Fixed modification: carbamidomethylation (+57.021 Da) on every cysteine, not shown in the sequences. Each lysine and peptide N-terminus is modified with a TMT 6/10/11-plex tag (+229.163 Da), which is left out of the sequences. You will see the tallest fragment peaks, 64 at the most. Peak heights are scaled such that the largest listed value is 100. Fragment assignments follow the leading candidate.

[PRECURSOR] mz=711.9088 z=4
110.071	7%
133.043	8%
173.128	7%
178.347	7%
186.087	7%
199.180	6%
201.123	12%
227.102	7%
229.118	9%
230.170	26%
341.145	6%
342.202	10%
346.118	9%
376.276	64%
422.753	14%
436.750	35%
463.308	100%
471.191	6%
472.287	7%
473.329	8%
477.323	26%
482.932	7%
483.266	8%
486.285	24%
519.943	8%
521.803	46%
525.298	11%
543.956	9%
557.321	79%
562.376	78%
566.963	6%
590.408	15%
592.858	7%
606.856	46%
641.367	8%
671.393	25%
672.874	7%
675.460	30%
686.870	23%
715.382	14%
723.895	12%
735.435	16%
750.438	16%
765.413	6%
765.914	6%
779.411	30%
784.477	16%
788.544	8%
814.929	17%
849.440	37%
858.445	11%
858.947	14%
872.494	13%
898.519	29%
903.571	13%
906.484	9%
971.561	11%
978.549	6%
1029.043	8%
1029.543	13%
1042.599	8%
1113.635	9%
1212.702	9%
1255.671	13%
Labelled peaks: 376.276 -> y1+ +K; 463.308 -> y2+ +S; 562.376 -> y3+ +V; 675.460 -> y4+ +L; 788.544 -> y5+ +L; 903.571 -> y6+ +D; 525.298 -> b3+ +GHT; 735.435 -> b5+ +PL; 872.494 -> b6+ +H; 436.750 -> b6++; 971.561 -> b7+ +V; 486.285 -> b7++; 1042.599 -> b8+ +A; 521.803 -> b8++; 1113.635 -> b9+ +A; 557.321 -> b9++; 1212.702 -> b10+ +V; 606.856 -> b10++; 686.870 -> b11++ +C; 715.382 -> b12++ +G; 779.411 -> b13++ +Q; 519.943 -> b13+++; 814.929 -> b14++ +A; 858.445 -> b15++ +S; 1029.043 -> b18++ +LID; 978.549 -> y17-NH3++; 849.440 -> b15-H2O++; 173.128 -> int SL-CO; 186.087 -> int GQ; 201.123 -> int SL; 229.118 -> int ID; 342.202 -> int LID; 346.118 -> int CGQ; 110.071 -> imm(H); 133.043 -> imm(C(cam)); 230.170 -> whole tag; 858.947 -> b15++ 13C; 1029.543 -> b18++ 13C
Suggested sequence: GHTPLHVAAVCGQASLIDLLVSK 0.99
Molecular formula: C121[13C]8H216N32[15N]2O35S
Calculated monoisotopic mass: 2843.6097 Da
Error: -1.3 ppm
Matched intensity: 75%
From protein: Ankyrin repeat domain-containing protein 27 (ANKRD27, Q96NW4)
Protein's organism: Homo sapiens
Order not fixed by the main ion series: G1-T3, P4-L5

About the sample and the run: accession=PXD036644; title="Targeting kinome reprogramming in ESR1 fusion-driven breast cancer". Species in the dataset: Homo sapiens and Mus musculus. The digest was prepared with trypsin. Tandem mass spectra were obtained on LTQ Orbitrap by means of HCD fragmentation.